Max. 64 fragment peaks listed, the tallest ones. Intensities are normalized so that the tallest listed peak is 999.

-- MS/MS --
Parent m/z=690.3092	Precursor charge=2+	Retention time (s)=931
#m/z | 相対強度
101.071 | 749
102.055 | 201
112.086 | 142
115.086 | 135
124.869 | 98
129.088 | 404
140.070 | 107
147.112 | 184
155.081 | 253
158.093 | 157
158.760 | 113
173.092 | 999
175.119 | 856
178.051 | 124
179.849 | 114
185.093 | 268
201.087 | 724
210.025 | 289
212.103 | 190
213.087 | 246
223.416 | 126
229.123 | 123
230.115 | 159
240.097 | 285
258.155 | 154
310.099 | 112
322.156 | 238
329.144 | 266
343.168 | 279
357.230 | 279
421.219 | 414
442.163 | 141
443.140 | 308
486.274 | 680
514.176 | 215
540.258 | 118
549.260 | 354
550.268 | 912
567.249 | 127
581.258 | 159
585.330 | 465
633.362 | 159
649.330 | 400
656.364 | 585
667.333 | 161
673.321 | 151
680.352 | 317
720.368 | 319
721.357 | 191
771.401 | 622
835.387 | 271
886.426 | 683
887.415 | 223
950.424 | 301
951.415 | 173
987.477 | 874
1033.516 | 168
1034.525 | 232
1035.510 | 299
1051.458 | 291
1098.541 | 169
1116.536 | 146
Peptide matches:
#1 AEQTDDAVEVM[Oxidation]R: confident
Chemical formula: C54H90N16O24S
Monoisotopic mass: 1378.6035 Da
Precursor mass error: +0.3 ppm
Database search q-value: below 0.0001
Organism: Streptococcus pneumoniae
Order not shown by the fragments: A1-E2
Marked peaks: 101.071 imm(Q) | 102.055 imm(E) | 112.086 imm(R-NH3) | 158.093 y1-NH3 | 173.092 a2 | 175.119 y1 | 201.087 b2 | 258.155 y2-CH4SO | 322.156 y2 | 329.144 b3 | 421.219 y3 | 550.268 y4 | 581.258 y10-H2O^2+ | 585.330 y5-CH4SO | 649.330 y5 | 720.368 y6 | 771.401 y7-CH4SO | 835.387 y7 | 886.426 y8-CH4SO | 950.424 y8 | 987.477 y9-CH4SO | 1051.458 y9

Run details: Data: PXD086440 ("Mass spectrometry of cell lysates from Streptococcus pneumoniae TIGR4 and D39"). Organisms in this study: Streptococcus pneumoniae TIGR4 and Streptococcus pneumoniae D39. Experimental condition: strain: TIGR4; genotype: wild type; material: cell lysate; extract: size-exclusion fractions 4-5, >10 kDa, SDS-PAGE band. Cleaved with trypsin. Instrument: Q Exactive HF.